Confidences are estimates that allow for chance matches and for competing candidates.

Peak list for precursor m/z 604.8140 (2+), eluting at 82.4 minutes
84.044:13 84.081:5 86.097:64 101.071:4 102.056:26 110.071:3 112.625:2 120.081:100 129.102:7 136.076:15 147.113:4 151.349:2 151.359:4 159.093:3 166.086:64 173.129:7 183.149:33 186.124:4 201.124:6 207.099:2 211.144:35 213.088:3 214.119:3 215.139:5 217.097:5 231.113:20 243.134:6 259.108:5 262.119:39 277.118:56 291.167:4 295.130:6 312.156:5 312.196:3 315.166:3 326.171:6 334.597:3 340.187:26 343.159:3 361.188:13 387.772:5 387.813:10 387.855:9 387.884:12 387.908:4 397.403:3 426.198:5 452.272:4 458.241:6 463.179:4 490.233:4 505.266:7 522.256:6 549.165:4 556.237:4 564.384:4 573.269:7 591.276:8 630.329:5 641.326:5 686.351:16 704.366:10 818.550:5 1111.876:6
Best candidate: FNVETLPLEF (0.99)
Modified residues: none; Calculated mass: 1207.6125 Da; Precursor error: +0.8 ppm; Matched intensity: 71%; Source protein: DUF2846 domain-containing protein (FUT82_07675, A0A0B7GV89); Residues: 139-148; Neutral mass: 1207.613 Da; Order not shown by the fragments: F1-N2, P7-L8
Explained peaks:
  120.081 F immonium
  86.097 L/I immonium
  166.086 y1
  277.118 y2-H2O
  262.119 b2
  211.144 LP internal
  183.149 LP-CO internal
  340.187 PLE internal
  102.056 E immonium
  686.351 b6-H2O
  361.188 b3
  84.044 E-H2O immonium
  704.366 b6
  591.276 b5
  505.266 y4
  573.269 b5-H2O
  295.130 y2
  243.134 LE internal
  215.139 TL internal
  186.124 NV-CO internal
  490.233 b4
  214.119 NV internal
  343.159 NVE internal

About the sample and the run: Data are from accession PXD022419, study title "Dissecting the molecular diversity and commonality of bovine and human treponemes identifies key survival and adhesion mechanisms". Conditions of this sample: organism: Treponema phagedenis; material: cell pellet. The enzyme used for digestion was trypsin. Spectra from Q Exactive.